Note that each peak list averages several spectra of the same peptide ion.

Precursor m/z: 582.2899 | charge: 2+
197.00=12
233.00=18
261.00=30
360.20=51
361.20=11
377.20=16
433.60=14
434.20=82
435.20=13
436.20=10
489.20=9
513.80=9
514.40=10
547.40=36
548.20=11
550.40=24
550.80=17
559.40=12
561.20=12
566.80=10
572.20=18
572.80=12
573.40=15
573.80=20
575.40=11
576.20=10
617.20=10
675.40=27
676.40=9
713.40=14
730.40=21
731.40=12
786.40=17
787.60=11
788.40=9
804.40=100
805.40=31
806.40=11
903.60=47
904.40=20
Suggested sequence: M[Oxidation]LVEQIGSDR 99%
Mods: oxidation on M1; Calculated monoisotopic mass: 1162.5652 Da; Matched intensity: 68%; Bond coverage: 6 of 9
Identified fragments:
- 377.20: y3
- 434.20: y4
- 547.40: y5
- 675.40: y6
- 804.40: y7
- 903.60: y8
- 261.00: b2
- 360.20: b3
- 489.20: b4
- 617.20: b5
- 730.40: b6
- 786.40: y7-H2O
- 713.40: b6-NH3
- 361.20: b3 iso1
- 435.20: y4 iso1
- 676.40: y6 iso1
- 731.40: b6 iso1
- 787.60: y7-H2O iso1
- 805.40: y7 iso1
- 904.40: y8 iso1

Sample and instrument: The sample material stems from Danio rerio. The method of fragmentation was CID. Fragment masses are of low resolution, good to about 0.5 m/z.